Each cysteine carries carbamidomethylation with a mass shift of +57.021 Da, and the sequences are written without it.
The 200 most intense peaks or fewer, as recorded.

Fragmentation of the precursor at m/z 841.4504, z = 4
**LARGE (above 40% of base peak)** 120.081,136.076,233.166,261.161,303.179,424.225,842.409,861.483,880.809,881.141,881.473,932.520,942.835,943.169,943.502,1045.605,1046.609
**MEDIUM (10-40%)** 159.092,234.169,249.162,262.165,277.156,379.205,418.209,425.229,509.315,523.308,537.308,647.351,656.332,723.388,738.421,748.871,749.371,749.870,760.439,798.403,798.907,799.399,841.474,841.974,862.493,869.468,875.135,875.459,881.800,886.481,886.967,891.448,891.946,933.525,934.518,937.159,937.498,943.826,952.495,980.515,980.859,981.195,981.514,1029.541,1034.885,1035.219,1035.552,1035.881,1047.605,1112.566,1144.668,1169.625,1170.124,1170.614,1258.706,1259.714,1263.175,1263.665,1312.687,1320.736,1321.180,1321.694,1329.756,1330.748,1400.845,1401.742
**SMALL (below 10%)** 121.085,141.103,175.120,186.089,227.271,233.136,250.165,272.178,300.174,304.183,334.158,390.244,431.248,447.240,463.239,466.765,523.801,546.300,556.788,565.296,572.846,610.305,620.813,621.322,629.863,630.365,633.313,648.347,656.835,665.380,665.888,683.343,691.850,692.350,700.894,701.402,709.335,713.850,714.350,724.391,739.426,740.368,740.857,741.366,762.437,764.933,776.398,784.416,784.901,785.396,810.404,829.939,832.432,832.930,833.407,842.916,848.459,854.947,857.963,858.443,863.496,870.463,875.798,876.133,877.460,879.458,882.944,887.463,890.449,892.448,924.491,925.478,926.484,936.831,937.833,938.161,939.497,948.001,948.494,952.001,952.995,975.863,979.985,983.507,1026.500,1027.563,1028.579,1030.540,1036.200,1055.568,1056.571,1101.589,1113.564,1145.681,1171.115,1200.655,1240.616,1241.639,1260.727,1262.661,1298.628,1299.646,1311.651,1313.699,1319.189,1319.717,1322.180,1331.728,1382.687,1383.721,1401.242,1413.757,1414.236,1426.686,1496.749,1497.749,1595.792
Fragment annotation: {"175.120": "y1 +R", "303.179": "y2 +Q", "418.209": "y3 +D", "546.300": "y4 +K", "647.351": "y5 +T", "760.439": "y6 +I", "861.483": "y7 +T", "431.248": "y7^2+", "932.520": "y8 +A", "466.765": "y8^2+", "1045.605": "y9 +L", "523.308": "y9^2+", "1144.668": "y10 +V", "572.846": "y10^2+", "1258.706": "y11 +N", "629.863": "y11^2+", "1329.756": "y12 +A", "665.380": "y12^2+", "700.894": "y13^2+ +A", "764.933": "y14^2+ +Q", "857.963": "y16^2+ +GE", "886.481": "y17^2+ +G", "952.001": "y18^2+ +M", "1101.589": "y21^2+ +ISV", "848.459": "y24^3+ +NAR", "880.809": "y25^3+ +P", "1413.757": "y26^2+ +W", "942.835": "y26^3+", "980.515": "y27^3+ +I", "1034.885": "y28^3+ +Y", "261.161": "b2 +FL", "424.225": "b3 +Y", "537.308": "b4 +I", "723.388": "b5 +W", "1028.579": "y9-17", "877.460": "y17-18^2+", "233.166": "a2", "509.315": "a4", "186.089": "internal-NA", "249.162": "internal-LY-28", "272.178": "internal-IW-28", "277.156": "internal-LY", "300.174": "internal-IW", "463.239": "internal-YIW", "120.081": "imm. F", "136.076": "imm. Y", "159.092": "imm. W", "121.085": "imm. F isotope", "234.169": "a2 isotope", "250.165": "internal-LY-28 isotope", "262.165": "b2 isotope", "304.183": "y2 isotope", "425.229": "b3 isotope", "630.365": "y11^2+ isotope", "665.888": "y12^2+ isotope", "724.391": "b5 isotope", "862.493": "y7 isotope", "863.496": "y7 2nd isotope", "881.141": "y25^3+ isotope", "881.473": "y25^3+ 2nd isotope", "881.800": "y25^3+ 3rd isotope", "933.525": "y8 isotope", "943.169": "y26^3+ isotope", "943.502": "y26^3+ 2nd isotope", "952.495": "y18^2+ isotope", "952.995": "y18^2+ 2nd isotope", "1035.219": "y28^3+ isotope", "1035.552": "y28^3+ 2nd isotope", "1035.881": "y28^3+ 3rd isotope", "1046.609": "y9 isotope", "1047.605": "y9 2nd isotope", "1145.681": "y10 isotope", "1259.714": "y11 isotope", "1260.727": "y11 2nd isotope"}
First choice: FLYIWPNARISVMGGEQAANVLATITKDQR [99%]
Formula: C151H240N42O43S
Calculated monoisotopic mass: 3361.7605 Da
Error: +3.6 ppm
Backbone bonds with an ion: 23 of 29
Protein: Methylcrotonoyl-CoA carboxylase beta chain, mitochondrial (MCCC2, Q9HCC0)
Position in protein: 461-490
Measured neutral mass: 3361.772 Da
Order taken from the database: F1-L2, N7-R9, I10-V12, G15-E16

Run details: Taxonomy: Homo sapiens. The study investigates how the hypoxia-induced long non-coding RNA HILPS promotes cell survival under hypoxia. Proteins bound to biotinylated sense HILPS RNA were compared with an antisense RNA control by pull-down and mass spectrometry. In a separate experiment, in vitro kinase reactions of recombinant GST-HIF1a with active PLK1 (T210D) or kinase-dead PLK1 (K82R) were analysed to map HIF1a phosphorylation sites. Recorded for this sample: material: RNA pull-down eluate; treatment: bait: biotinylated sense HILPS RNA. Digestion protease: trypsin. Instrument: Q Exactive (fragmentation by HCD).